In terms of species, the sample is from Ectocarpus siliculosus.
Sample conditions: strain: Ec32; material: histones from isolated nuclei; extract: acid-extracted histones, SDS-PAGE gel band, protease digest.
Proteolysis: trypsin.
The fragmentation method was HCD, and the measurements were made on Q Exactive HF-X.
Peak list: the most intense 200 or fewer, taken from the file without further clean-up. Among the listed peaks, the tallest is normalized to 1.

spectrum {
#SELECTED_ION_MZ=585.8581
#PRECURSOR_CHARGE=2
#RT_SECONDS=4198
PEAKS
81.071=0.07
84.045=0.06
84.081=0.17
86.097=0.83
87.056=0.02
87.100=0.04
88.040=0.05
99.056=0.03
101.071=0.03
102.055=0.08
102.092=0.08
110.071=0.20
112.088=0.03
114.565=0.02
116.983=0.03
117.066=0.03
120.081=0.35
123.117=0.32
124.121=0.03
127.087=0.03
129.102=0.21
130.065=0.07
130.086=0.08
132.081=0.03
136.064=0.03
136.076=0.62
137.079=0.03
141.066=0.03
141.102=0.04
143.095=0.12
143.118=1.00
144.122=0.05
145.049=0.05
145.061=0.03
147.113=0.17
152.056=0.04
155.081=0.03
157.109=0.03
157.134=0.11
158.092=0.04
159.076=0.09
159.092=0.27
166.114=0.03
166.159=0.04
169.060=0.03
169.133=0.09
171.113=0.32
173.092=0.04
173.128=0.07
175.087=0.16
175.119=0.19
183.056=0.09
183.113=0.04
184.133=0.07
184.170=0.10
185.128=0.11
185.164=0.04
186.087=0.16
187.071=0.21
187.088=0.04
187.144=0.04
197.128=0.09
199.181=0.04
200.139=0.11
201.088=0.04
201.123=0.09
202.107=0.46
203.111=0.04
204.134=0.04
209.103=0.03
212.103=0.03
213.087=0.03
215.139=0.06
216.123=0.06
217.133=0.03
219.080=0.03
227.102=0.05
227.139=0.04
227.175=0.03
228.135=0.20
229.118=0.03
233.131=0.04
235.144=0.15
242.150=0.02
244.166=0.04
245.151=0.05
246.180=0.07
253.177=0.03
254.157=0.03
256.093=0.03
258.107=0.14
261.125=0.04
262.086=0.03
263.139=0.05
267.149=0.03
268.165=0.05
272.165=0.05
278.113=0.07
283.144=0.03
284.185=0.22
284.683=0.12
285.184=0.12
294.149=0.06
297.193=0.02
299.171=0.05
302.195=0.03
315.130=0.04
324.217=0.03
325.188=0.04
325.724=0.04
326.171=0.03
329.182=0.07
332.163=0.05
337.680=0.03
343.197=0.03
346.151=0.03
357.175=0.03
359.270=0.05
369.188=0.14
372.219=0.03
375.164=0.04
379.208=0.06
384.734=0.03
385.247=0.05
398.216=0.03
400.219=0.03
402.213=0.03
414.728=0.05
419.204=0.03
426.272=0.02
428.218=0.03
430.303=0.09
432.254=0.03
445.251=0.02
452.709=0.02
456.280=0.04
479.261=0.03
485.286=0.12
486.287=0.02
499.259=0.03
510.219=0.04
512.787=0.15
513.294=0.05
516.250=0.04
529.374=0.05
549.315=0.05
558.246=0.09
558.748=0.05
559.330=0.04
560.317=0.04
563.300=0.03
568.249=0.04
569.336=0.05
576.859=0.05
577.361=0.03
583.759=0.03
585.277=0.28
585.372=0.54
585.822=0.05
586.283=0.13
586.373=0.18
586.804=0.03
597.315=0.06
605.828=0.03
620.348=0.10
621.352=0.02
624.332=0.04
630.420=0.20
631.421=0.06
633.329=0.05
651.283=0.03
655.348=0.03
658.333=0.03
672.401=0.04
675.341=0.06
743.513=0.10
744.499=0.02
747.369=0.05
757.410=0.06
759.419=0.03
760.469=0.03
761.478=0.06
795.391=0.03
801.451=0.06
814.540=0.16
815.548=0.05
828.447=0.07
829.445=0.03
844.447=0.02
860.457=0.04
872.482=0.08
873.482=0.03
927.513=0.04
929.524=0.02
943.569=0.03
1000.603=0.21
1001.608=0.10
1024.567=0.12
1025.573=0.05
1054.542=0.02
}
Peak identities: 147.11 y1 +K, 246.18 y2 +V, 359.27 y3 +L, 430.30 y4 +A, 529.37 y5 +V, 630.42 y6 +T, 814.54 y8 +AI, 1000.60 y10 +GE, 171.11 b2 +GI, 228.14 b3 +G, 357.18 b4 +E, 428.22 b5 +A, 129.10 y1-18, 130.09 y1-17, 624.33 b7-18, 143.12 a2, 200.14 a3, 329.18 a4, 400.22 a5, 576.86 precursor-18^2+, 258.11 internal GEA, 385.25 internal AITV, 84.05 E-18 immonium, 84.08 K-17 immonium, 86.10 L/I immonium, 102.06 E immonium, 87.10 L/I immonium iso1, 144.12 a2 iso1, 577.36 precursor-18^2+ iso1, 631.42 y6 iso1, 815.55 y8 iso1, 1001.61 y10 iso1
Likeliest peptide: GIGEAITVALVK (99%)
Elemental formula: C53H95N13O16; Intensity explained: 29%; Cleavages seen: 10 of 11; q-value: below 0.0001; Source protein: Short-chain dehydrogenase/reductase SDR (Esi_0238_0018, D7FSQ4); Observed mass: 1169.702 Da; Residues the ladder does not order: G1-I2